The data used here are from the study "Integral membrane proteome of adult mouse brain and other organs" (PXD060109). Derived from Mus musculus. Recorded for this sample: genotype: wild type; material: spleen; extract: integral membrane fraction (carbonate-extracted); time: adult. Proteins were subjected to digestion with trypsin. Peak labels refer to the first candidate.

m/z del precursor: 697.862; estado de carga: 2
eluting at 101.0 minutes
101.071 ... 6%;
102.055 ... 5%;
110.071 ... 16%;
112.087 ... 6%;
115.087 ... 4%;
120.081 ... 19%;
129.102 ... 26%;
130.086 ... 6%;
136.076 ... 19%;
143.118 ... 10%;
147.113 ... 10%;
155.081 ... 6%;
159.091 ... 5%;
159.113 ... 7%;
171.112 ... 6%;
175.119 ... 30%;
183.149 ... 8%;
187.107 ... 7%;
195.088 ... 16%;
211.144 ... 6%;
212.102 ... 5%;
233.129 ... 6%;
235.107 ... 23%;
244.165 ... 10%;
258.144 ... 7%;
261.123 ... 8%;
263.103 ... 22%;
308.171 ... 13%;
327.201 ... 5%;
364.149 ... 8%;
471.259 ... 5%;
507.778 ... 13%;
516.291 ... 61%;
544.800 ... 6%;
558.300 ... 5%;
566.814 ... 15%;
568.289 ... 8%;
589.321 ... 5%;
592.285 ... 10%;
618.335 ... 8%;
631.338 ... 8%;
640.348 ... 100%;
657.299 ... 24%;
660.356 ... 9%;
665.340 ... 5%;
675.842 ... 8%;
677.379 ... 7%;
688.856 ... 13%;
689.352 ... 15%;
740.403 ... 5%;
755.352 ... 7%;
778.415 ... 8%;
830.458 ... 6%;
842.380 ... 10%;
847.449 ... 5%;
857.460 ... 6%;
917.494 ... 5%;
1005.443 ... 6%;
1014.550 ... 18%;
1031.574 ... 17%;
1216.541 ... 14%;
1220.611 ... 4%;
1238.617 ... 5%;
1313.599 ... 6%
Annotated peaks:
  175.12 y1 +R
  677.38 y6
  1031.57 y10
  516.29 y10^2+
  566.81 y11^2+ +T
  640.35 y12^2+ +F
  263.10 b2 +DF
  364.15 b3 +T
  1220.61 b12
  589.32 y5-NH3
  660.36 y6-NH3
  830.46 y8-NH3
  917.49 y9-NH3
  1014.55 y10-NH3
  507.78 y10-NH3^2+
  558.30 y11-NH3^2+
  631.34 y12-H2O^2+
  235.11 a2
  688.86 precursor-H2O^2+
  689.35 precursor-NH3^2+
  143.12 internal GI-CO
  171.11 internal GI
  258.14 internal SGI
  112.09 imm R-NH3
  120.08 imm F
Match: DFTPSGIAGAFRR
Probability correct: 90%
PTMs: none
Formula: C62H95N19O18
Monoisotopic mass: 1393.7102 Da
Explained intensity: 56%
Backbone bonds with an ion: 5 of 12
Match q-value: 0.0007
Precursor neutral mass: 1393.709 Da